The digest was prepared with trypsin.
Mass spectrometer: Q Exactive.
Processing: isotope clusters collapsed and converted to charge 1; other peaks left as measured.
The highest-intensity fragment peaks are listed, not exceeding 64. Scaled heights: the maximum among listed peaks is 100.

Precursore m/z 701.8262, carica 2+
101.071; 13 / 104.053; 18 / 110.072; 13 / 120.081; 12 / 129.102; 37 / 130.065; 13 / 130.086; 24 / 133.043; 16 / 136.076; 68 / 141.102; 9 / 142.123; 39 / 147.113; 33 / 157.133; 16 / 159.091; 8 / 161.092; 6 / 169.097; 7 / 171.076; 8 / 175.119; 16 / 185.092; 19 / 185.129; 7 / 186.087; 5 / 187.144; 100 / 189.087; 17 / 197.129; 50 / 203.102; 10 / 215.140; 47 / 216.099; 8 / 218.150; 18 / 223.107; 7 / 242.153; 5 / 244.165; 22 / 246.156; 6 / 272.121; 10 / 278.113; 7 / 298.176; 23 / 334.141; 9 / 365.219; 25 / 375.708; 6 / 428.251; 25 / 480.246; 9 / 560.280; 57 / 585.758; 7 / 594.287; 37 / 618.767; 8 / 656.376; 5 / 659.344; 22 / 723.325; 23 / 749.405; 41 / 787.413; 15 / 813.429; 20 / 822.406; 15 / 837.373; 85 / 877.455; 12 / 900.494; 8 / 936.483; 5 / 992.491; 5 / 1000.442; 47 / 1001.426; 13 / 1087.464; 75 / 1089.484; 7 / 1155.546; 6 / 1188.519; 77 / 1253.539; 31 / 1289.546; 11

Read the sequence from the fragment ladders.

The precursor sits at m/z 701.8262 with charge 2+, so the neutral mass is 1401.638 Da.

y ions: C-terminus first, starting mass water plus a proton (19.018):
y1 147.113: +128.095 = K
y2 218.150: +71.037 = A
y3 365.219: +147.069 = F
y4 480.246: +115.027 = D
y5 594.287: +114.041 = N
y6 723.325: +129.038 = E
y7 837.373: +114.048 = N
y8 1000.442: +163.069 = Y
y9 1087.464: +87.022 = S
y10 1188.519: +101.055 = T
What is left from the last y ion to MH+: 214.13 = a gap (could be L/I + T, in either order)

Sequence with mass gaps: (214.13 Da)TSYNENDFAK.

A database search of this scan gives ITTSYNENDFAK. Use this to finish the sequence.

IT accounts for the 214.13 gap (calc. 214.132).
The whole peptide comes to 1401.641 Da, against 1401.638 measured.

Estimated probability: 0.99
What each peak is: 147.113 y1, 218.150 y2, 365.219 y3, 480.246 y4, 594.287 y5, 723.325 y6, 837.373 y7, 1000.442 y8, 1087.464 y9, 1188.519 y10, 215.140 b2, 129.102 y1-H2O, 130.086 y1-NH3, 585.758 y10-H2O++, 197.129 b2-H2O, 298.176 b3-H2O, 187.144 a2, 161.092 TS-CO internal, 171.076 TS-H2O internal, 185.092 TT-H2O internal, 189.087 TS internal, 203.102 TT internal, 278.113 YN internal, 334.141 DFA internal, 120.081 imm. F, 136.076 imm. Y